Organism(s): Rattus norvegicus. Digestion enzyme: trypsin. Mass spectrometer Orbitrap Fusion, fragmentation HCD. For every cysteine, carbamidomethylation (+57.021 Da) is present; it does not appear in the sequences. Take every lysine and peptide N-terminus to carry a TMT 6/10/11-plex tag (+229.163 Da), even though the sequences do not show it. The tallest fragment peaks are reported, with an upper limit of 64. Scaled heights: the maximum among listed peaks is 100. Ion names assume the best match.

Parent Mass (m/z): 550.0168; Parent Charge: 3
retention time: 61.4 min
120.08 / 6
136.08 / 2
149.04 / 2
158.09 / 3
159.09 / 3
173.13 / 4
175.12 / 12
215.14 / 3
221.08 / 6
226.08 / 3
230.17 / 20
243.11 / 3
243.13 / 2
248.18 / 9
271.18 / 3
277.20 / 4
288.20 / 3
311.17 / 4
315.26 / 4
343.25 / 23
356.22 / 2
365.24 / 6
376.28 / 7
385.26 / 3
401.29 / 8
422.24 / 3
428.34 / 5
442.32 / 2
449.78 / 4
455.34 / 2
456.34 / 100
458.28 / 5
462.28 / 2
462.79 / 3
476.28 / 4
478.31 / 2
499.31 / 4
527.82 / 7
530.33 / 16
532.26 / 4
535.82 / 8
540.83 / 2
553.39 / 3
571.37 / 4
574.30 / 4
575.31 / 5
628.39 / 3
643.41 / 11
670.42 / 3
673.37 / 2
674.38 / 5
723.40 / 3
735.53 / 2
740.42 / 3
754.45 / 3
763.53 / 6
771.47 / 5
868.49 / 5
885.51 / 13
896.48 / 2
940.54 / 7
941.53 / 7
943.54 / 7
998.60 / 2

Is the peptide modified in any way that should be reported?
No, there is none to report.

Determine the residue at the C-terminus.
Arginine, written R.

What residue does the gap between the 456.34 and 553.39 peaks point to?
gap=97.05; residue=proline (P); residue mass=97.05

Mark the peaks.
[(175.12, "y(1) +R"), (288.20, "y(2) +L"), (401.29, "y(3) +L"), (530.33, "y(4) +E"), (643.41, "y(5) +L"), (771.47, "y(6) +Q"), (885.51, "y(7) +N"), (998.60, "y(8) +L"), (343.25, "b(1) +L"), (456.34, "b(2) +I"), (553.39, "b(3) +P"), (763.53, "b(5) +PL"), (158.09, "y(1)-17"), (271.18, "y(2)-17"), (754.45, "y(6)-17"), (868.49, "y(7)-17"), (315.26, "a(1)"), (428.34, "a(2)"), (735.53, "a(5)"), (215.14, "int(LE-28)"), (243.11, "int(NQ)"), (243.13, "int(LE)"), (356.22, "int(LEL)"), (422.24, "int(PPLN)"), (230.17, "cleaved tag")]

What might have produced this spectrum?
LIPPLNQLELLR
Match confidence: firm
Alternatives: none